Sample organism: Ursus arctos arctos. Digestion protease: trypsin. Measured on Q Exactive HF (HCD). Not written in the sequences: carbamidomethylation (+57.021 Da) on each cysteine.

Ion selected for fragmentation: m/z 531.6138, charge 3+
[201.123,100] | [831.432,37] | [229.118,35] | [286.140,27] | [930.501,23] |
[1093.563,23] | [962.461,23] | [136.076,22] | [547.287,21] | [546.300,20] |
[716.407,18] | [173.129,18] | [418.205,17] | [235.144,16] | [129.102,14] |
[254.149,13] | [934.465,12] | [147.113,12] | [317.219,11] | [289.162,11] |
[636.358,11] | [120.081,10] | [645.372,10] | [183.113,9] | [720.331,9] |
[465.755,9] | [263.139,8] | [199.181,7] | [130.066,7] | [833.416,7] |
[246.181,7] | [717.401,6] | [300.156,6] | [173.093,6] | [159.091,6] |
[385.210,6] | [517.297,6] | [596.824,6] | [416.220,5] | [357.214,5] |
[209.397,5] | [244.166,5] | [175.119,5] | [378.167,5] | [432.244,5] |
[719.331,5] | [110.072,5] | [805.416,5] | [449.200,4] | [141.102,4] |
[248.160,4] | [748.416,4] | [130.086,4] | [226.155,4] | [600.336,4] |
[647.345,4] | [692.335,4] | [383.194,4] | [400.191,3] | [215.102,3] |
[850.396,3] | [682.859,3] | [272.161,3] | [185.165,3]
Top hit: DLATVYVDAVKEGGR (0.99)
Mass error: -0.6 ppm
Matched intensity: 65%
Bond coverage: 12 of 14
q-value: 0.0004
Residues the ladder does not order: D1-L2
Assigned peaks:
m/z 136.076: imm(Y)
m/z 173.093: int AT
m/z 175.119: y1
m/z 201.123: a2
m/z 215.102: int VD
m/z 229.118: b2
m/z 235.144: int VY-CO
m/z 263.139: int VY
m/z 272.161: a3
m/z 286.140: int VDA
m/z 289.162: y3
m/z 300.156: b3
m/z 357.214: int VKE
m/z 378.167: int YVD
m/z 383.194: b4-H2O
m/z 385.210: int VDAV
m/z 400.191: y4-H2O
m/z 416.220: y8 2+
m/z 418.205: y4
m/z 465.755: y9 2+
m/z 546.300: y5
m/z 547.287: y10 2+
m/z 596.824: y11 2+
m/z 645.372: y6
m/z 647.345: y12 2+
m/z 682.859: y13 2+
m/z 716.407: y7
m/z 831.432: y8
m/z 930.501: y9
m/z 1093.563: y10